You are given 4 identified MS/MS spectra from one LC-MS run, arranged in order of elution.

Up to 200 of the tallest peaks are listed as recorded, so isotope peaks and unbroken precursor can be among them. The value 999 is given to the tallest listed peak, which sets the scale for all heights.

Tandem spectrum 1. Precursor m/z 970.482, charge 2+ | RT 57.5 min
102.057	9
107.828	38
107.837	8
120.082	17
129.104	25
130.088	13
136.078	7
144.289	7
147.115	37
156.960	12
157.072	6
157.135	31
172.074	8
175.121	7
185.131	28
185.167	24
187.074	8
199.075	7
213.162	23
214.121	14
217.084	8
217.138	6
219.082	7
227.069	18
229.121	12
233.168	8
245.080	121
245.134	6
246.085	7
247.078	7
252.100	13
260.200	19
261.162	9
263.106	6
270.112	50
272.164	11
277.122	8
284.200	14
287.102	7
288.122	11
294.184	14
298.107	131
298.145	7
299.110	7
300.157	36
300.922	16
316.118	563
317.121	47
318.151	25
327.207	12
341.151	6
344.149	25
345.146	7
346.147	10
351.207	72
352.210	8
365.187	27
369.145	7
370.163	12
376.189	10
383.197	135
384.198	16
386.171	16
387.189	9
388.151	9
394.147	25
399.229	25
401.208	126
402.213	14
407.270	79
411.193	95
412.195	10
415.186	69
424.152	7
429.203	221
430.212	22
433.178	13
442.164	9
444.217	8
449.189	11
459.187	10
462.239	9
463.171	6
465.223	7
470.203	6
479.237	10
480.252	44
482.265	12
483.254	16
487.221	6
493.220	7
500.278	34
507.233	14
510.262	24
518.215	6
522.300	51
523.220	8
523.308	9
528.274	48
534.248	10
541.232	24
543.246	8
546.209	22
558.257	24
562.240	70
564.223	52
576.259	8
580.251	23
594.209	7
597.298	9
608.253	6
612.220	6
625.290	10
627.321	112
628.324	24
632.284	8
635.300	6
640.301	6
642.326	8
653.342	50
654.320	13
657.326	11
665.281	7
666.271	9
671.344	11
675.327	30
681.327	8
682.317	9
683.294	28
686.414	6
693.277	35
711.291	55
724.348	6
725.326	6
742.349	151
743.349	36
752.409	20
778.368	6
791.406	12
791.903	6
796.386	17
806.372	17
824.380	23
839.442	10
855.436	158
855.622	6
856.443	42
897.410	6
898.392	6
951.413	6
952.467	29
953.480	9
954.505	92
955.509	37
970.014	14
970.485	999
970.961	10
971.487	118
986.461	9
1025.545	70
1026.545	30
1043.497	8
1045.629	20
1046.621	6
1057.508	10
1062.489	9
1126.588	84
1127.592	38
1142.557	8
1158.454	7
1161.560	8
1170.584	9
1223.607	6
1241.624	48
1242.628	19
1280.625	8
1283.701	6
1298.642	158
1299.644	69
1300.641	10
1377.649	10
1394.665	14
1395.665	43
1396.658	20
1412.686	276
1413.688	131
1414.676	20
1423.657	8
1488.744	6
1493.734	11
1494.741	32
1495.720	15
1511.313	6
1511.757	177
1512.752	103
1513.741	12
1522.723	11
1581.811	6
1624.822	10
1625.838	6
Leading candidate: EDAIVNGDTAVIDFEGFK
ID confidence: near certain
Competing matches: -
Monoisotopic mass: 1938.9211 Da
Bonds covered: 16 of 17
Source protein: Trigger factor (tig, A0AAW9JRS1)
Ions assigned: 970.485: parent(2+) | 316.118: b3 | 1412.686: y13 | 429.203: b4 | 1511.757: y14 | 855.436: y7 | 1298.642: y12 | 742.349: y6 | 1413.688: y13 M+1 | 298.107: b3-H2O | 401.208: a4 | 245.080: b2 | 627.321: y5 | 1512.752: y14 M+1 | 411.193: b4-H2O | 954.505: y8 | 1126.588: y10 | 351.207: y3 | 1025.545: y9 | 1299.644: y12 M+1 | 528.274: b5 | 1241.624: y11 | 317.121: b3 M+1 | 480.252: y4 | 1395.665: y13-NH3 | 856.443: y7 M+1 | 1127.592: y10 M+1 | 147.115: y1 | 955.509: y8 M+1 | 300.157: internal DAI | 743.349: y6 M+1 | 500.278: a5 | 1494.741: y14-NH3 | 157.135: internal AI-CO | 1026.545: y9 M+1 | 185.131: internal AI | 129.104: y1-H2O | 399.229: internal DAIV | 628.324: y5 M+1 | 510.262: b5-H2O | 185.167: internal IV-CO | 213.162: internal IV | 1396.658: y13-NH3 M+1 | 1242.628: y11 M+1 | 227.069: b2-H2O | 120.082: immonium F | 386.171: internal VNGD | 1394.665: y13-H2O | 284.200: internal AIV | 214.121: internal VN | 402.213: a4 M+1 | 294.184: y2 | 130.088: y1-NH3 | 327.207: internal IVN | 229.121: internal ID | 1493.734: y14-H2O | 288.122: a3 | 272.164: internal TAV | 376.189: internal IDF | 1300.641: y12 M+2 | 625.290: b6-NH3 | 839.442: y16-H2O(2+) | 412.195: b4-H2O M+1 | 102.057: a1 | 682.317: b7-NH3 | 388.151: internal NGDT | 986.461: b10 | 462.239: y4-H2O | 681.327: b7-H2O | 217.084: a2 | 1280.625: y12-H2O | 277.122: internal FE | 172.074: internal NG | 187.074: internal DA | 352.210: y3 M+1 | 287.102: internal NGD | 246.085: b2 M+1 | 299.110: b3-H2O M+1 | 345.146: internal GDTA | 898.392: b9-NH3 | 897.410: b9-H2O | 725.326: y6-NH3 | 263.106: internal DF | 1223.607: y11-H2O

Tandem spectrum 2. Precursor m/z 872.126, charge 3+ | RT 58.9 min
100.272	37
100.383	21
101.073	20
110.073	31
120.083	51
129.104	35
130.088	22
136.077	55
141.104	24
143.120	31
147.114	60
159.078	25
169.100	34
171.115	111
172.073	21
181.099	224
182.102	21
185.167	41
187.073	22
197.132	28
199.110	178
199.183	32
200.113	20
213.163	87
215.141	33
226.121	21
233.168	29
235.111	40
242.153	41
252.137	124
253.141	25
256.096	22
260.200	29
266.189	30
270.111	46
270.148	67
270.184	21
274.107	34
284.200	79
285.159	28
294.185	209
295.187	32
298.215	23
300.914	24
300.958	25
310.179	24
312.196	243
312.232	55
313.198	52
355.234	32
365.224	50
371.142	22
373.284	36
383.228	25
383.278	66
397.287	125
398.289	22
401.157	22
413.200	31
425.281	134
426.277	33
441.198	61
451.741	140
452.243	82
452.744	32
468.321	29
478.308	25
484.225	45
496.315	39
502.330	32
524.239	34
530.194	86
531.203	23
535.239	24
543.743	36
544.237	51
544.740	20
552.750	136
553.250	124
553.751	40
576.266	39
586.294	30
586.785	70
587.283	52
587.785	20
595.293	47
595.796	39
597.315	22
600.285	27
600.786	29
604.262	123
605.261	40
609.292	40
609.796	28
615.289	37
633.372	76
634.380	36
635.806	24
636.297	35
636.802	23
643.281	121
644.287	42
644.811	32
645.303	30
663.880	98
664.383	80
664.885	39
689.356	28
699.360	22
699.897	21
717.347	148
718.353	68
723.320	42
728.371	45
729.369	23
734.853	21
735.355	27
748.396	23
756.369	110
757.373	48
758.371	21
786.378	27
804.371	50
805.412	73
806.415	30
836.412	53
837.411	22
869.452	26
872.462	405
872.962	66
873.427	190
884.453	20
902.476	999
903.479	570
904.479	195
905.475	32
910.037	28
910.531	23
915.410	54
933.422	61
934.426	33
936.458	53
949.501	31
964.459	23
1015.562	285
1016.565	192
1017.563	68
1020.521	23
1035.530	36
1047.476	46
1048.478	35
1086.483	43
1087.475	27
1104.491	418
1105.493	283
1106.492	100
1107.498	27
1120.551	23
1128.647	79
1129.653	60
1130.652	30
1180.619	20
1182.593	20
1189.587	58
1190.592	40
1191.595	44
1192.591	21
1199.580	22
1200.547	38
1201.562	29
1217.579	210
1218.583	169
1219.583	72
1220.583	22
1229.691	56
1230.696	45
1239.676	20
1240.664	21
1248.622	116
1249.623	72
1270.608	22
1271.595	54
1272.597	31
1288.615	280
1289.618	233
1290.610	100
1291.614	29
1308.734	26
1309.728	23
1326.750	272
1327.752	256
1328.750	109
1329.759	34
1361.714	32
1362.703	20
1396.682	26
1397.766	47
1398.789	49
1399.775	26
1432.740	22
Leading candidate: ATMHYLSENGIAPTILPGDMELLK
ID confidence: near certain
Competing matches: -
Monoisotopic mass: 2613.3182 Da
Bonds covered: 18 of 23
Source protein: Glycoside hydrolase family 1 protein (RAK27_02390, A0AAW9JXT4)
Ions assigned: 902.476: y8 | 903.479: y8 M+1 | 1104.491: b10 | 1015.562: y9 | 1105.493: b10 M+1 | 1288.615: b12 | 1326.750: y12 | 1327.752: y12 M+1 | 312.196: internal PTI | 1289.618: b12 M+1 | 181.099: internal PT-H2O | 1217.579: b11 | 294.185: internal PTI-H2O | 904.479: y8 M+2 | 1016.565: y9 M+1 | 199.110: internal PT | 1218.583: b11 M+1 | 717.347: b6 | 451.741: y8(2+) | 552.750: b10(2+) | 425.281: internal PTIL | 553.250: b10(2+) M+1 | 252.137: internal APT-H2O | 604.262: b5 | 643.281: internal PGDMEL | 171.115: internal GI | 1328.750: y12 M+2 | 1106.492: b10 M+2 | 663.880: y12(2+) | 530.194: internal PGDME | 452.243: y8(2+) M+1 | 664.383: y12(2+) M+1 | 1128.647: y10 | 633.372: y5 | 1219.583: b11 M+2 | 1017.563: y9 M+2 | 718.353: b6 M+1 | 270.148: internal APT | 441.198: b4 | 933.422: b8 | 147.114: y1 | 1129.653: y10 M+1 | 1189.587: a11 | 1229.691: y11 | 136.077: immonium Y | 915.410: b8-H2O | 1271.595: b12-NH3 | 313.198: internal PTI M+1 | 544.237: b10-NH3(2+) | 270.111: internal PGD | 1047.476: b9 | 1230.696: y11 M+1 | 1191.595: a11 M+2 | 1086.483: b10-H2O | 644.287: internal PGDMEL M+1 | 242.153: internal GIA | 605.261: b5 M+1 | 609.292: b11(2+) | 1190.592: a11 M+1 | 553.751: b10(2+) M+2 | 576.266: a5 | 664.885: y12(2+) M+2 | 1200.547: b11-NH3 | 373.284: y3 | 543.743: b10-H2O(2+) | 634.380: y5 M+1 | 1048.478: b9 M+1 | 129.104: y1-H2O | 636.297: b12-NH3(2+) | 169.100: internal AP | 1329.759: y12 M+3 | 524.239: b9(2+) | 934.426: b8 M+1 | 215.141: internal TI | 644.811: b12(2+) | 502.330: y4 | 295.187: internal PTI-H2O M+1 | 905.475: y8 M+3 | 452.744: y8(2+) M+2 | 110.073: immonium H | 143.120: internal GI-CO | 1272.597: b12-NH3 M+1 | 413.200: a4 | 1130.652: y10 M+2 | 600.786: b11-H2O(2+) M+1 | 260.200: y2 | 609.796: b11(2+) M+1 | 285.159: internal NGI | 689.356: a6 | 197.132: internal TI-H2O | 600.285: b11-H2O(2+) | 1107.498: b10 M+3 | 735.355: b14-NH3(2+) | 1308.734: y12-H2O | 253.141: internal APT-H2O M+1 | 635.806: b12-H2O(2+) | 141.104: internal AP-CO | 636.802: b12-NH3(2+) M+1 | 748.396: y6 | 1309.728: y12-H2O M+1 | 1220.583: b11 M+3 | 401.157: internal PGDM | 1270.608: b12-H2O | 130.088: y1-NH3 | 1192.591: a11 M+3 | 172.073: internal NG | 182.102: internal PT-H2O M+1 | 734.853: b14-H2O(2+) | 544.740: b10-NH3(2+) M+1 | 200.113: internal PT M+1

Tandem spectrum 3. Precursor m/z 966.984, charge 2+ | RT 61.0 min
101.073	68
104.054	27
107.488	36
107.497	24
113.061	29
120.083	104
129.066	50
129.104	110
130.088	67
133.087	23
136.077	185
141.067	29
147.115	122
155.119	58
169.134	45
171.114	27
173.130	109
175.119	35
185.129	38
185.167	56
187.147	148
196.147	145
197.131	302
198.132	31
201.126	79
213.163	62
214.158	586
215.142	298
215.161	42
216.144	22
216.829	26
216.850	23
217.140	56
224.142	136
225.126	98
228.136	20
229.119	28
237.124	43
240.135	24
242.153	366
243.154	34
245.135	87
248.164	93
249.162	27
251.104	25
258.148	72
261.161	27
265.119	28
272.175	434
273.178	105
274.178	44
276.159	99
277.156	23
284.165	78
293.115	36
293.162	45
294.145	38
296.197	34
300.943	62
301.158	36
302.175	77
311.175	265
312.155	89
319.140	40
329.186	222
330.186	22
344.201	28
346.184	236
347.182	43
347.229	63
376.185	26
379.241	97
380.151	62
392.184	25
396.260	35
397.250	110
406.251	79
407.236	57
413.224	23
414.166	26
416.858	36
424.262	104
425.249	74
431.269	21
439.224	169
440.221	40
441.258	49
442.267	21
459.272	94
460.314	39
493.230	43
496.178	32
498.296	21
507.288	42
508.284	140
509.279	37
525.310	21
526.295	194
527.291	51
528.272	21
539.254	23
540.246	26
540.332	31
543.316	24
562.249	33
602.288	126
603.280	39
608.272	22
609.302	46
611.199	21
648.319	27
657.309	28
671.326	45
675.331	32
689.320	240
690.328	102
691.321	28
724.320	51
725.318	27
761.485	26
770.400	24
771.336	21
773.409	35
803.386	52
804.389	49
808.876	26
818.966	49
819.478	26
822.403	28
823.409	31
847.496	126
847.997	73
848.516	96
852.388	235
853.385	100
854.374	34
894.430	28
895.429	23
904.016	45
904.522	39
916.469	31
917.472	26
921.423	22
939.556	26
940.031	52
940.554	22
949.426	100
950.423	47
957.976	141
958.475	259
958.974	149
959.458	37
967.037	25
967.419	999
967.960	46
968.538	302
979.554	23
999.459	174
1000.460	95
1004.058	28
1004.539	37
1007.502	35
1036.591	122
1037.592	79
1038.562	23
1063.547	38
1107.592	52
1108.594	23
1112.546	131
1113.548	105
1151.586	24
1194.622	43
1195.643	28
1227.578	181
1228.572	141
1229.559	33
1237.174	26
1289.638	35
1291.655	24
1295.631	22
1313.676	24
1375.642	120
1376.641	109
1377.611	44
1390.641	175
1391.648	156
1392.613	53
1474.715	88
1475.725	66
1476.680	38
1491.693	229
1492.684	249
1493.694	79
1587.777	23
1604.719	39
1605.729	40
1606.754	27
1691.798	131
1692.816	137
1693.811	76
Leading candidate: QLSITYDLFYSYYEK
ID confidence: near certain
Competing matches: -
Monoisotopic mass: 1931.9193 Da
Bonds covered: 13 of 14
Source protein: YkyA family protein (RAK27_01045, A0AAW9JNS2)
Ions assigned: 214.158: a2 | 242.153: b2 | 197.131: internal IT-H2O | 215.142: internal IT | 311.175: b3-H2O | 958.475: parent-NH3(2+) | 1492.684: y11 M+1 | 689.320: y5 | 852.388: y6 | 1491.693: y11 | 329.186: b3 | 526.295: b5-NH3 | 136.077: immonium Y | 1227.578: y9 | 1390.641: y10 | 999.459: y7 | 439.224: y3 | 1391.648: y10 M+1 | 958.974: parent-NH3(2+) M+1 | 187.147: internal IT-CO | 957.976: parent-H2O(2+) | 1228.572: y9 M+1 | 1692.816: y13 M+1 | 224.142: b2-H2O | 1112.546: y8 | 1691.798: y13 | 602.288: y4 | 147.115: y1 | 129.104: y1-H2O | 173.130: internal LS-CO | 1113.548: y8 M+1 | 424.262: b4-H2O | 120.083: immonium F | 690.328: y5 M+1 | 853.385: y6 M+1 | 276.159: y2 | 225.126: b2-NH3 | 1000.460: y7 M+1 | 201.126: internal LS | 1493.694: y11 M+2 | 284.165: internal SIT-H2O | 302.175: internal SIT | 1693.811: y13 M+2 | 425.249: b4-NH3 | 258.148: y2-H2O | 101.073: a1 | 130.088: y1-NH3 | 380.151: internal TYD | 215.161: a2 M+1 | 293.115: internal YE | 243.154: b2 M+1 | 198.132: internal IT-H2O M+1 | 229.119: internal DL | 894.430: y14-NH3(2+) | 261.161: internal LF | 251.104: internal YS | 392.184: internal YDL | 543.316: b5 | 539.254: internal YDLF | 330.186: b3 M+1 | 216.144: internal IT M+1 | 525.310: b5-H2O

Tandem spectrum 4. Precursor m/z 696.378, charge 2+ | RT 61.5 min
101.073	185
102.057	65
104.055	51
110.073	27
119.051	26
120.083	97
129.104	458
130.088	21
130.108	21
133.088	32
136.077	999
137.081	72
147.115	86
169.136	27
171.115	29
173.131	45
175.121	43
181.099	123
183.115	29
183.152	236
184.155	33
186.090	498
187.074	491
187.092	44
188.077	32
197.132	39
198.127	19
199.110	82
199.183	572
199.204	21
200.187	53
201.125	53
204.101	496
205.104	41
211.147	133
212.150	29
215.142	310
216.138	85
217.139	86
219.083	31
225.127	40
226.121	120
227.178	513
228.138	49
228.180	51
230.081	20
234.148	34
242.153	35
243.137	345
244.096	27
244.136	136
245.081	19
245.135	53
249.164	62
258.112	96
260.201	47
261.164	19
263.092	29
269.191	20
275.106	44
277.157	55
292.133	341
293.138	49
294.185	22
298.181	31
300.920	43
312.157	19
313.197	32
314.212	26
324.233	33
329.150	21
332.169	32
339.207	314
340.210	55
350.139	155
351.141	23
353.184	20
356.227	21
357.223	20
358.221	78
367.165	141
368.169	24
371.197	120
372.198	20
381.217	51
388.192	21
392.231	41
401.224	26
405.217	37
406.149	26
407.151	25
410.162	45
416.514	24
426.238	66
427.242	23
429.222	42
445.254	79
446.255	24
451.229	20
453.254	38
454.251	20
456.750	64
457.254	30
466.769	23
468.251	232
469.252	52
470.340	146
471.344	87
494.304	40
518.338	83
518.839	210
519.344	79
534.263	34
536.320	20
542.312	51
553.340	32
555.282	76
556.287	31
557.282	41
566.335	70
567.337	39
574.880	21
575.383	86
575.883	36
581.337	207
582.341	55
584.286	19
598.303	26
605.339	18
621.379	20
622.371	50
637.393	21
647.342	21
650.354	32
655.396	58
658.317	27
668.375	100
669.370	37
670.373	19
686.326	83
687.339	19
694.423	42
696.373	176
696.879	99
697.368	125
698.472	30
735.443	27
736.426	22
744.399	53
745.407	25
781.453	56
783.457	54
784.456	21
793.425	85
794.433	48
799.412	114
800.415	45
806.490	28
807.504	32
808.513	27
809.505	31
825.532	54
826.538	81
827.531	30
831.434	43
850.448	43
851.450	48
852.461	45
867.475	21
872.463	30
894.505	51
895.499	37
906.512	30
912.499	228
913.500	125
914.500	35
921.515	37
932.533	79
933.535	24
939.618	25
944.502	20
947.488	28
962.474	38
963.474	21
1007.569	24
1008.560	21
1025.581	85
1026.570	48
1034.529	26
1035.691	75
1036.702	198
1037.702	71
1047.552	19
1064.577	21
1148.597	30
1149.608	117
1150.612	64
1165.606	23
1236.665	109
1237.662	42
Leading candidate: IIMSPIQELYQG
ID confidence: near certain
Competing matches: -
Monoisotopic mass: 1390.7166 Da
Bonds covered: 9 of 11
Ions assigned: 136.077: immonium Y | 199.183: a2 | 227.178: b2 | 186.090: y2-H2O | 204.101: y2 | 187.074: y2-NH3 | 339.207: internal PIQ | 468.251: internal PIQE | 912.499: b8 | 581.337: internal PIQEL | 101.073: immonium Q | 696.373: parent(2+) | 350.139: y3-NH3 | 367.165: y3 | 913.500: b8 M+1 | 371.197: internal IQE | 696.879: parent(2+) M+1 | 1025.581: b9 | 445.254: b4 | 358.221: b3 | 137.081: immonium Y M+1 | 426.238: internal SPIQ | 102.057: immonium E | 655.396: b6 | 340.210: internal PIQ M+1 | 582.341: internal PIQEL M+1 | 783.457: b7 | 744.399: internal PIQELY | 200.187: a2 M+1 | 469.252: internal PIQE M+1 | 104.055: immonium M | 228.180: b2 M+1 | 542.312: b5 | 187.092: y2-H2O M+1 | 850.448: y7 | 429.222: internal IMSP | 205.104: y2 M+1 | 405.217: internal LYQ | 914.500: b8 M+2 | 534.263: internal QELY | 332.169: internal IMS | 188.077: y2-NH3 M+1 | 298.181: internal SPI | 947.488: y8 | 1034.529: y9 | 745.407: internal PIQELY M+1 | 1007.569: b9-H2O | 446.255: b4 M+1 | 368.169: y3 M+1 | 351.141: y3-NH3 M+1 | 427.242: internal SPIQ M+1 | 1008.560: b9-NH3 | 784.456: b7 M+1 | 372.198: internal IQE M+1 | 353.184: internal IQE-H2O

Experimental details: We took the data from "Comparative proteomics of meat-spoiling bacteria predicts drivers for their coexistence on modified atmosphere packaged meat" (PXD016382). Proteolysis was carried out with trypsin. MS/MS on Q Exactive HF-X, fragmentation by HCD.